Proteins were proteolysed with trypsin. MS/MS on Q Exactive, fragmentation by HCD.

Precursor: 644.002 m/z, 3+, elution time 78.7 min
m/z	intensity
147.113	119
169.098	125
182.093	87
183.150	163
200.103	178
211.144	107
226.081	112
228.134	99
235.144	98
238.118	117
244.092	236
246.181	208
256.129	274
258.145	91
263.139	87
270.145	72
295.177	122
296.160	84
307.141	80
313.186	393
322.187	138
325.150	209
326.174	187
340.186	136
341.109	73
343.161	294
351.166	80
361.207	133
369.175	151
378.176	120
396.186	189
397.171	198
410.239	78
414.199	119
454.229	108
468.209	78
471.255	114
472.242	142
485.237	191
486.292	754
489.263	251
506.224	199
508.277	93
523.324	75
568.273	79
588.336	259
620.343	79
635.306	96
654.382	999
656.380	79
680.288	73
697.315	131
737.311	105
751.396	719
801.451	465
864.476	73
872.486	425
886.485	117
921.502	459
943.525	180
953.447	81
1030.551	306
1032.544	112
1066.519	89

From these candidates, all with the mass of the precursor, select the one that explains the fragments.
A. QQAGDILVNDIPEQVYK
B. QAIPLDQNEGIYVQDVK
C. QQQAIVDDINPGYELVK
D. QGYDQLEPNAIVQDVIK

Option: B; peptide: QAIPLDQNEGIYVQDVK. Series b and y, matched ions: 1 for A, 13 for B, 2 for C and 1 for D.

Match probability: 0.99
Peak identities: 147.113 (y(1)+ +K) | 246.181 (y(2)+ +V) | 361.207 (y(3)+ +D) | 489.263 (y(4)+ +Q) | 588.336 (y(5)+ +V) | 751.396 (y(6)+ +Y) | 864.476 (y(7)+ +I) | 921.502 (y(8)+ +G) | 200.103 (b(2)+ +QA) | 313.186 (b(3)+ +I) | 410.239 (b(4)+ +P) | 523.324 (b(5)+ +L) | 1066.519 (b(10)+) | 471.255 (y(4)-H2O+) | 472.242 (y(4)-NH3+) | 1032.544 (y(9)-H2O+) | 182.093 (b(2)-H2O+) | 295.177 (b(3)-H2O+) | 296.160 (b(3)-NH3+) | 620.343 (b(6)-H2O+) | 343.161 (int. VQD) | 414.199 (int. NEGI) | 454.229 (int. PLDQ) | 506.224 (int. YVQD) | 568.273 (int. PLDQN) | 697.315 (int. PLDQNE)